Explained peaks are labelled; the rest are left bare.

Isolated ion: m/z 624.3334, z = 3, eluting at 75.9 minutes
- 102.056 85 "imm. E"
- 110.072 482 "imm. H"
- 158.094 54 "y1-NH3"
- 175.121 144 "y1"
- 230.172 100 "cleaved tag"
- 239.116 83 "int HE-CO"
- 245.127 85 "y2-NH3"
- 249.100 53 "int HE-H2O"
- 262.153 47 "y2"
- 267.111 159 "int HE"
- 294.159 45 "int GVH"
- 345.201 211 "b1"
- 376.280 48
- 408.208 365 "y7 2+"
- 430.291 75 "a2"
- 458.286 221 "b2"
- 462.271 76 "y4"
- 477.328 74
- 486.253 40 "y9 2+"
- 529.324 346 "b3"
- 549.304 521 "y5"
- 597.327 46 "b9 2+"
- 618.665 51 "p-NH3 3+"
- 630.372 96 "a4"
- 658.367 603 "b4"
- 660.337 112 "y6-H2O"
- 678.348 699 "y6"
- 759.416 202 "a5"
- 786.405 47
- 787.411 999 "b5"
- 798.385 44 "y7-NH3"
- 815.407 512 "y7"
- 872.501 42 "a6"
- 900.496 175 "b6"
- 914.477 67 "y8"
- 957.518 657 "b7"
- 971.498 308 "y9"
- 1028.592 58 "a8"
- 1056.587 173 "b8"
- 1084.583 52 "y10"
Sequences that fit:
1. [TMT6plex]-DIAEEIGVHESTVSR (confidence 99%)
Chemical formula: C76[13C]4H132N21[15N]O29
Monoisotopic mass: 1869.9635 Da
Precursor error: +7.9 ppm
Species: Desulfitobacterium hafniense
Measured neutral mass: 1869.978 Da
Order not shown by the fragments: T12-V13

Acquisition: The sample was taken from Desulfitobacterium hafniense DCB-2. The proteins had been digested by trypsin. Spectra were recorded on Orbitrap Fusion Lumos using HCD fragmentation.